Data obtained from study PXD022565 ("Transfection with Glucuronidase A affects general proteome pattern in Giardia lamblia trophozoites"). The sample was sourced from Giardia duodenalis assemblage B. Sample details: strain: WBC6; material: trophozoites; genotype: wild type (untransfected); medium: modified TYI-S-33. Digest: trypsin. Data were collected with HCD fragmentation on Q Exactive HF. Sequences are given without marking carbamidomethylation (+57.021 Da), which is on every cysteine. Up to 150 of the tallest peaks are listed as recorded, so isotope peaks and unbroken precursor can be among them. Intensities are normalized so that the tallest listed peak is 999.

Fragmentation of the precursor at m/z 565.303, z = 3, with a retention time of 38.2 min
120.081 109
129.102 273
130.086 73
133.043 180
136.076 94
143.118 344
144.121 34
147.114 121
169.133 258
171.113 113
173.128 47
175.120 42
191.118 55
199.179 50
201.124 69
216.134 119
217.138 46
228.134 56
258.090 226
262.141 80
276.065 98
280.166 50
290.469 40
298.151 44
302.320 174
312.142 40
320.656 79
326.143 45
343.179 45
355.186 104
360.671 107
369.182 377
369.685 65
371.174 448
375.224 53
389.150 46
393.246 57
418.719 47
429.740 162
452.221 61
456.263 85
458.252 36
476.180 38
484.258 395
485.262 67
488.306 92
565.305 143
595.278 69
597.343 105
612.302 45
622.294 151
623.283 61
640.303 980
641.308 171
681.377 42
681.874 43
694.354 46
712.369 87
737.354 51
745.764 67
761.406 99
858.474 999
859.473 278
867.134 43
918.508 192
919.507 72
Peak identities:
147.114,y1
262.141,y2
375.224,y3
488.306,y4
858.474,y7
429.740,y7++
326.143,b3
640.303,b6
320.656,b6++
737.354,b7
369.182,b7++
418.719,b8++
129.102,y1-H2O
130.086,y1-NH3
622.294,b6-H2O
623.283,b6-NH3
312.142,b6-NH3++
360.671,b7-NH3++
595.278,b11-NH3++
298.151,a3
565.305,parent+++
173.128,int(SL-CO)
201.124,int(SL)
228.134,int(LN)
258.090,int(PC)
371.174,int(PCI)
452.221,int(HSLN)
484.258,int(PCII)
597.343,int(PCIII)
712.369,int(PCIIID)
133.043,imm(C(cam))
369.685,b7++ M+1
485.262,int(PCII) M+1
641.308,b6 M+1
859.473,y7 M+1
Suggested sequence: TSHSLNPVPCIIIDK
Estimated probability: 0.99
Could also be: nothing close
Modifications: only the fixed ones
Monoisotopic mass: 1692.8869 Da
Matched intensity: 70%
Bond coverage: 8 of 14
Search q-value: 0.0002
Neutral mass: 1692.887 Da